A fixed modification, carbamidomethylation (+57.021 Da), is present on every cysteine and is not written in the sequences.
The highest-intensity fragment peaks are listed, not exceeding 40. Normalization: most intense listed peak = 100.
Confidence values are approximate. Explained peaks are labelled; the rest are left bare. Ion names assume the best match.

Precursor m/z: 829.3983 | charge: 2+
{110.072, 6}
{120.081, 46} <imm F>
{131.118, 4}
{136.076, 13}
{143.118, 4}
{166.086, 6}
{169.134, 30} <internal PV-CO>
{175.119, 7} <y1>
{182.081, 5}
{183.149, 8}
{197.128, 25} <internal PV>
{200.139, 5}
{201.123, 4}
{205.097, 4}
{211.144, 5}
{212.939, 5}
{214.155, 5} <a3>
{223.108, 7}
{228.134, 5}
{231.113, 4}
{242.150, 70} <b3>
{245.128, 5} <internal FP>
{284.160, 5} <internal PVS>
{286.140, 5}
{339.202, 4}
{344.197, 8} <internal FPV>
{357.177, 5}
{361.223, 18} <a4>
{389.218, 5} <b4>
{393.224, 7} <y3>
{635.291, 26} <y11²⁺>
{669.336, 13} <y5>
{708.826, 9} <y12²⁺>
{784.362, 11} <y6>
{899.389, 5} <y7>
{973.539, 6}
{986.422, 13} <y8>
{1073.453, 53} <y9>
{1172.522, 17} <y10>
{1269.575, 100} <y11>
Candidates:
1. AGLFPVSSDDFEAFR (prob. 99%)
Theoretical neutral mass: 1656.7784 Da | Error: +2.2 ppm | Cleavages seen: 10 of 14 | Taxon: Legionella pneumophila | Cleavage: one end was not made by the enzyme | Stretches of unproven order: A1-L3, F11-E12, A13-F14

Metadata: The sample derives from Legionella pneumophila. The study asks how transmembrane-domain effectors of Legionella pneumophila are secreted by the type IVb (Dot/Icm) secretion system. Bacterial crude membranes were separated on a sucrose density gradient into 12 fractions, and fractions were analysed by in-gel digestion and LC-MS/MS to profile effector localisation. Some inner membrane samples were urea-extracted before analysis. Proteins were proteolysed with trypsin. Data were collected with HCD fragmentation on Q Exactive.